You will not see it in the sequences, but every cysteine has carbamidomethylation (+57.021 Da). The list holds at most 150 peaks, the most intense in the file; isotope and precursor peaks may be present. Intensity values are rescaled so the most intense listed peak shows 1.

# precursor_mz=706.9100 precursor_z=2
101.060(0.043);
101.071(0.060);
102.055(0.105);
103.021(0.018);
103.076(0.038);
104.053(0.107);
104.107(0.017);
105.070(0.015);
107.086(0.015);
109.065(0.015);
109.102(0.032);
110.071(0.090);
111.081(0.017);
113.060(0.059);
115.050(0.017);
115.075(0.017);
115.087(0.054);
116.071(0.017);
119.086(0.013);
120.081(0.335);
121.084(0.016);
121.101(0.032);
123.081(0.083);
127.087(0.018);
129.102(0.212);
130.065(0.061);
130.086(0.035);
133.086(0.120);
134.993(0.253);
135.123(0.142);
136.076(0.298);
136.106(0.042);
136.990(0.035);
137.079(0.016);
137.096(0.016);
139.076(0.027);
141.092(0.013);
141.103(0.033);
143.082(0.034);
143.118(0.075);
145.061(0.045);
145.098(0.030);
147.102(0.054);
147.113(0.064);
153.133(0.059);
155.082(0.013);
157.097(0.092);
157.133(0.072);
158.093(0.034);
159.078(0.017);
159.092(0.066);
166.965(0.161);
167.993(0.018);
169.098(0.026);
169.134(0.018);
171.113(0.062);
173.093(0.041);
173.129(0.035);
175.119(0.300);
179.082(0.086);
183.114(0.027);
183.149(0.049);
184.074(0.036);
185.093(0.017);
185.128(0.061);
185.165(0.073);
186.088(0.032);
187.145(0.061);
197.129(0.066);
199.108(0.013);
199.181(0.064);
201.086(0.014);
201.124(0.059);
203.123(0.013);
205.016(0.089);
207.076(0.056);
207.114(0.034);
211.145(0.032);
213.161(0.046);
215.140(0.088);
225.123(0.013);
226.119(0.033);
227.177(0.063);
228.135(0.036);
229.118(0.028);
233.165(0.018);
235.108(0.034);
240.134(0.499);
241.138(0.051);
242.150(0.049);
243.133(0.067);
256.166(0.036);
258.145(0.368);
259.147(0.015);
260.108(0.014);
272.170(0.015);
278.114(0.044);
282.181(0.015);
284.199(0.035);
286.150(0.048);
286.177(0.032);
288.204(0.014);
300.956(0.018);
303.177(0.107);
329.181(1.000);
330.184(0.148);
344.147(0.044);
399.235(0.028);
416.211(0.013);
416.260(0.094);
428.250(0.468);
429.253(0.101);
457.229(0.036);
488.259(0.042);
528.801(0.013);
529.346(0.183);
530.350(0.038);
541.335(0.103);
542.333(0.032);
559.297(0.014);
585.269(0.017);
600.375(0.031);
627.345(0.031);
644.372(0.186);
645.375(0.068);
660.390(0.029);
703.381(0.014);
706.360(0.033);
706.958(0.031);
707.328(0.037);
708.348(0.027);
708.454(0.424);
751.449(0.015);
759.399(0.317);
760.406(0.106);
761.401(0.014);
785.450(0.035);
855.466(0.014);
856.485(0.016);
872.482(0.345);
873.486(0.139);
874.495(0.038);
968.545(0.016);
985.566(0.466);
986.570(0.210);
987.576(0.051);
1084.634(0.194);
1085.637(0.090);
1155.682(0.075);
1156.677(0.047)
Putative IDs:
  [Carbamyl]-TIAVLLDDILQR 99%
Modified residues: carbamylation on the N-terminus | Formula: C62H109N17O20 | Calculated mass: 1411.8035 Da | Precursor error: +1.4 ppm | Intensity explained: 57% | Protein: Coiled-coil domain-containing protein 126 (CCDC126, Q96EE4) | Protein positions: 85-96 | Organism: Homo sapiens | Precursor neutral mass: 1411.805 Da
Peaks accounted for: 329.181 [b3+], 240.134 [b2-H2O+], 428.250 [b4+], 985.566 [y8+], 258.145 [b2+], 872.482 [y7+], 759.399 [y6+], 175.119 [y1+], 986.570 [y8+ isotope], 1084.634 [y9+], 644.372 [y5+], 529.346 [y4+], 330.184 [b3+ isotope], 873.486 [y7+ isotope], 303.177 [y2+], 760.406 [y6+ isotope], 541.335 [b5+], 429.253 [b4+ isotope], 416.260 [y3+], 1085.637 [y9+ isotope], 143.118 [AV-CO internal], 1155.682 [y10+], 185.165 [VL-CO internal], 157.133 [IA-CO internal], 645.375 [y5+ isotope], 199.181 [LL-CO internal], 227.177 [LL internal], 171.113 [AV internal], 185.128 [IA internal], 101.071 [immonium Q], 201.124 [LD-CO internal], 987.576 [y8+ 2nd isotope], 241.138 [b2-H2O+ isotope], 242.150 [LQ internal], 286.150 [y2-NH3+], 1156.677 [y10+ isotope], 213.161 [VL internal], 145.061 [b1+], 344.147 [LDD internal], 874.495 [y7+ 2nd isotope], 530.350 [y4+ isotope], 457.229 [LLDD internal], 284.199 [IAV internal], 158.093 [y1-NH3+], 627.345 [y5-NH3+], 399.235 [y3-NH3+], 229.118 [LD internal], 968.545 [y8-NH3+], 259.147 [b2+ isotope]

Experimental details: This sample is of Homo sapiens origin. Protease used: trypsin. How were the ions fragmented? By HCD.